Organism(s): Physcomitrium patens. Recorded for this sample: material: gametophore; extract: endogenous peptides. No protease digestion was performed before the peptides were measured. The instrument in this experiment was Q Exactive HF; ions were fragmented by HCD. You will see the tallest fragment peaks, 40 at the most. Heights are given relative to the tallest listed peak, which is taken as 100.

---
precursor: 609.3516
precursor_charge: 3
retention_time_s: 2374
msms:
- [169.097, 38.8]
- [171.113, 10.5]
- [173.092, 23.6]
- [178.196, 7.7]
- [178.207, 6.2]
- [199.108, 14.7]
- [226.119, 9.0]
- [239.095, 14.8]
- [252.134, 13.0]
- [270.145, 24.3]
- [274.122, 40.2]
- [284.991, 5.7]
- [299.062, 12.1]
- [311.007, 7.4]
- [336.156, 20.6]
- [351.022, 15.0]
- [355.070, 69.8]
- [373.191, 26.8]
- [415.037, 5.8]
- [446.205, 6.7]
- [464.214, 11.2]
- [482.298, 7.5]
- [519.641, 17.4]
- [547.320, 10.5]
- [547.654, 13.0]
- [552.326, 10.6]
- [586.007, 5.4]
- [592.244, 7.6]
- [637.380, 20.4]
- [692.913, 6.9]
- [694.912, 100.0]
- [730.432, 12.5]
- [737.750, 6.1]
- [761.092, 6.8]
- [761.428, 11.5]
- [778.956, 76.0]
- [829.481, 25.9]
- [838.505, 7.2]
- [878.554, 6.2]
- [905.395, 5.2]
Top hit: APTPAPPVEKEVKPVIGP (probable, 90%)
PTMs: none; Theoretical neutral mass: 1825.0349 Da; Share of listed intensity explained: 53%; Neutral mass: 1825.033 Da
Identified fragments: 173.092 (y2), 482.298 (y5), 838.505 (y8), 694.912 (y13^2), 730.432 (y14^2), 778.956 (y15^2), 519.641 (y15^3), 829.481 (y16^2), 169.097 (b2), 270.145 (b3), 637.380 (y12-18^2), 252.134 (b3-18), 171.113 (internal-IG), 199.108 (internal-PT)